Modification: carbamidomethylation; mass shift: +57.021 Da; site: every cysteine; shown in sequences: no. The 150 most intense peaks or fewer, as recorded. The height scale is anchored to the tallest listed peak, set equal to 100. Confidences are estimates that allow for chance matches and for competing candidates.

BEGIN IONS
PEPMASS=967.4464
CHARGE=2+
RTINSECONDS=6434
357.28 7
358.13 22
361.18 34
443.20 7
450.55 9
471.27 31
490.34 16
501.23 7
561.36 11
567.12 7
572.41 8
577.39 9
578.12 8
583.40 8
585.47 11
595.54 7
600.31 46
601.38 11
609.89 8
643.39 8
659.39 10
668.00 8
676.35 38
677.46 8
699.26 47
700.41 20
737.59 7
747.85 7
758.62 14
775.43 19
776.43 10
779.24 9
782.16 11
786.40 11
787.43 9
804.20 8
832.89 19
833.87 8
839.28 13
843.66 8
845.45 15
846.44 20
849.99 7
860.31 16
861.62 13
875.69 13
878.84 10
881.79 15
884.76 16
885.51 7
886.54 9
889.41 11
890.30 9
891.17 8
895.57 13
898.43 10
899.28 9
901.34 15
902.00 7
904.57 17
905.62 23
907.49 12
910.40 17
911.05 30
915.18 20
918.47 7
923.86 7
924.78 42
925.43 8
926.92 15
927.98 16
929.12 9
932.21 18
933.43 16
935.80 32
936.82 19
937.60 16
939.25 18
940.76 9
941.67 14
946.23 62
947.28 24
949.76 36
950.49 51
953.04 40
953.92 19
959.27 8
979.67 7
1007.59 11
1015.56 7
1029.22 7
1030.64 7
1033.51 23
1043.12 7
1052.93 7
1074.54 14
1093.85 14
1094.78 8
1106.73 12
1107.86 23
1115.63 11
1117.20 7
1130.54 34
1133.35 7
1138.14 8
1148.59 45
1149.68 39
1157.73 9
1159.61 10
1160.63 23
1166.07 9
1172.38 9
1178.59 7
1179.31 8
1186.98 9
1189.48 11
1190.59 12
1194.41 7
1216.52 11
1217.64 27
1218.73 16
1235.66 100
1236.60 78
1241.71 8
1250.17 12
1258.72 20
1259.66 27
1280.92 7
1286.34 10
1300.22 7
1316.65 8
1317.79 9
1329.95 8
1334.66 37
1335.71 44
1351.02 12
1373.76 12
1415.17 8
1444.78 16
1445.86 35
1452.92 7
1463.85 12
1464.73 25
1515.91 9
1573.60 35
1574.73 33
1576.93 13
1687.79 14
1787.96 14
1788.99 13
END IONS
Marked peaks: y3 at 361.18, y4 at 490.34, y5 at 561.36, y6 at 676.35, y7 at 775.43, y8 at 904.57, y9 at 1033.51, y10 at 1148.59, y11 at 1235.66, y12 at 1334.66, y12^2 at 668.00, y13 at 1463.85, y14 at 1576.93, b3 at 358.13, b4 at 471.27, b5 at 600.31, b6 at 699.26, b7 at 786.40, b8 at 901.34, b10 at 1159.61, b13 at 1444.78, b14 at 1573.60, y6-17 at 659.39, y9-18 at 1015.56, y12-18 at 1316.65, b5-17 at 583.40, a4 at 443.20, b5 isotope at 601.38, y6 isotope at 677.46, b6 isotope at 700.41, y7 isotope at 776.43, y10 isotope at 1149.68, y11 isotope at 1236.60, b14 isotope at 1574.73
First choice: [+43.0058]-AENLEVSDEEVDAELTK (prob. 90%)
Theoretical neutral mass: 1932.8800 Da
Error: -0.9 ppm
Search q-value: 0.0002
From protein: Trigger factor (tig, P80698)
Observed mass: 1932.878 Da

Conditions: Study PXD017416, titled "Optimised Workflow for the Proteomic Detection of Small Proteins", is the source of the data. The sample was obtained from Bacillus subtilis subsp. subtilis str. 168. The sample: strain: 168 trp+; material: cells; extract: Lys-C digest; method: LTQ Orbitrap Elite, CID. Fragmentation: CID. MS2 resolution: low (0.5 m/z tolerance).